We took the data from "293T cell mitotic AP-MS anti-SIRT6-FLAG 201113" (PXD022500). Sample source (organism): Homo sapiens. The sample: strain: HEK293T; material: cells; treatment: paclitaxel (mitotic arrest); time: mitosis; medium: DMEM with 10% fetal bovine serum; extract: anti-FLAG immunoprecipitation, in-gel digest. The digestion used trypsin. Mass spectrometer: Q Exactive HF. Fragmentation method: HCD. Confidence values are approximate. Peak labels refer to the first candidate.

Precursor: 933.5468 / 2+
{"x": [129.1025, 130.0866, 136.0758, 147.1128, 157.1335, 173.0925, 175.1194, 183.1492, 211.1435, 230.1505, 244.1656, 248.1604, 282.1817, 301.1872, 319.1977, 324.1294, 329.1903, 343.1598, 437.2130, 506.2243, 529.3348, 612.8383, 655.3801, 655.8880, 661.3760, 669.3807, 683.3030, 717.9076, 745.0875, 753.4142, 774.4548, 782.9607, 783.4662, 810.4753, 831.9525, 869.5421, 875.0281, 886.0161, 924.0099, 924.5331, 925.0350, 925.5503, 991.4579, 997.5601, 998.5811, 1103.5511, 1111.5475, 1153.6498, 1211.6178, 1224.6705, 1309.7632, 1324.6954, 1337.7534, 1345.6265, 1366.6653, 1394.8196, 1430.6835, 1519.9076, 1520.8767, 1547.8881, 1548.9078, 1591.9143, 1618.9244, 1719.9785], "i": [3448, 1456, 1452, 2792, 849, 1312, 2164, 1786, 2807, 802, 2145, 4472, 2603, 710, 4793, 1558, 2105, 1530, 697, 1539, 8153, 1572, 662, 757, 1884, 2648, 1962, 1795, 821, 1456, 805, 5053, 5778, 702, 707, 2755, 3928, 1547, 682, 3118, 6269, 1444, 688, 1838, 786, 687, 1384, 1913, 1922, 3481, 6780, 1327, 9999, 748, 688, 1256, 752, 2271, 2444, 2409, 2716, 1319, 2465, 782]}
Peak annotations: 147.1128 y1 | 248.1604 y2 | 319.1977 y3 | 529.3348 y5 | 997.5601 y10 | 1394.8196 y13 | 1224.6705 b12 | 612.8383 b12^2 | 1337.7534 b13 | 669.3807 b13^2 | 717.9076 b14^2 | 1547.8881 b15 | 774.4548 b15^2 | 1618.9244 b16 | 1719.9785 b17 | 129.1025 y1-H2O | 130.0866 y1-NH3 | 230.1505 y2-H2O | 301.1872 y3-H2O | 244.1656 a3 | 1309.7632 a13 | 924.5331 precursor-H2O^2 | 925.0350 precursor-NH3^2 | 173.0925 int. AT | 183.1492 int. LP-CO | 211.1435 int. LP | 282.1817 int. PLA
Assignment: LGTSLQIRPSGNLPLATK [confident, 99%]
PTMs: none | Chemical formula: C82H144N24O25 | Calculated monoisotopic mass: 1865.0734 Da | Matched intensity: 57% | Cleavages seen: 8 of 17 | Species: Homo sapiens | Termini: one end was not made by the enzyme